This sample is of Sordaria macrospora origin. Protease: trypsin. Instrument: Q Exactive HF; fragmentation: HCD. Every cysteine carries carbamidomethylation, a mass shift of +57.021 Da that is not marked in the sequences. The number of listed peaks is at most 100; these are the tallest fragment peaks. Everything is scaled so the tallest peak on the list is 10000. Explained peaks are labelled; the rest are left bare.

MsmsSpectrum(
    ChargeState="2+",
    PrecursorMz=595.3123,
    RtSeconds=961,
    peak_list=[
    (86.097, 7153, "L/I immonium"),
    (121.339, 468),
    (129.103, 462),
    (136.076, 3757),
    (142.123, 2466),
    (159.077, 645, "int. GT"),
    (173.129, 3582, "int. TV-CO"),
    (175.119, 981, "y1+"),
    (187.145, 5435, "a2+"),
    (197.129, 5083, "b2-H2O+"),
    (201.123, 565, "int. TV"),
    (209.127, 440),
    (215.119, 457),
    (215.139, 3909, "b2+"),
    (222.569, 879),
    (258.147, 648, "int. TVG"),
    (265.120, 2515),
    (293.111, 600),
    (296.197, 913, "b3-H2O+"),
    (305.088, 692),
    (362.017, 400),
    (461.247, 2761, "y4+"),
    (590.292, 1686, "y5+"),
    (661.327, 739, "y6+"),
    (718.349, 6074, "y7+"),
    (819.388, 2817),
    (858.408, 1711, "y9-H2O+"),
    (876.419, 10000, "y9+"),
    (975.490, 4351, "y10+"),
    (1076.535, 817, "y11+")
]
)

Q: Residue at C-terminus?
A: That is arginine (R).

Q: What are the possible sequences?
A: {"ITVGTGAEGTQR": "99%"}

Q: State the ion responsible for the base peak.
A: m/z 876.419, ion y9+, the last 9 residues (GTGAEGTQR), charge 1+.

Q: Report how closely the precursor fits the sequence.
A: That is an error of +0.2 ppm, since the calculated m/z is 595.3122.

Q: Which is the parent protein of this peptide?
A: catechol O-methyltransferase (SMACR_03043, A0A8S8ZNT0), residues 141 to 152.